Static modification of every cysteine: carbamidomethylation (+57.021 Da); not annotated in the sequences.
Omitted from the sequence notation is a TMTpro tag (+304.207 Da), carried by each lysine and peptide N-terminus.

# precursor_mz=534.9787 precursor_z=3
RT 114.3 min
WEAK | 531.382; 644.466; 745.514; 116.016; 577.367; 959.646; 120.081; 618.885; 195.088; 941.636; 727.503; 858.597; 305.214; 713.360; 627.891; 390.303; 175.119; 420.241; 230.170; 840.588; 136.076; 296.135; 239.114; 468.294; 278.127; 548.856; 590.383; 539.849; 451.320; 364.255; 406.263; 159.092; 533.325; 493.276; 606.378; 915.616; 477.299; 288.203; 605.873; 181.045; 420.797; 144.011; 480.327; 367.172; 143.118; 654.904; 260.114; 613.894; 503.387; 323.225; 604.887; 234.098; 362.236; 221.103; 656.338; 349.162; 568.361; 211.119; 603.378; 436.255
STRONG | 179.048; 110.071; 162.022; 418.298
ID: LILTLTHGTAVC
Confidence: secure, 99%
Other contenders: -
PTMs: only the fixed ones; Molecular formula: C65[13C]7H124N16[15N]2O20S; Monoisotopic mass: 1601.9136 Da; Precursor error: +0.4 ppm; Bond coverage: 10 of 11; Taxon: Homo sapiens; Precursor neutral mass: 1601.914 Da; Peptide ends: one end was not made by the enzyme
Assignments:
179.048  y1
418.298  b1
531.382  b2
644.466  b3
745.514  b4
858.597  b5
959.646  b6
548.856  b7++
577.367  b8++
627.891  b9++
727.503  b4-H2O
840.588  b5-H2O
941.636  b6-H2O
539.849  b7-H2O++
568.361  b8-H2O++
618.885  b9-H2O++
390.303  a1
503.387  a2
195.088  internal-HG
211.119  internal-TH-CO
221.103  internal-TH-H2O
239.114  internal-TH
278.127  internal-THG-H2O
296.135  internal-THG
367.172  internal-HGTA
110.071  immonium H
305.214  cleaved tag

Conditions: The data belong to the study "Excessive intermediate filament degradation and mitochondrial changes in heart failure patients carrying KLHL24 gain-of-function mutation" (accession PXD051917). The sample under study is from Homo sapiens. Peptides were produced with trypsin as the protease. Spectra were acquired by HCD fragmentation; the instrument was Orbitrap Exploris 480.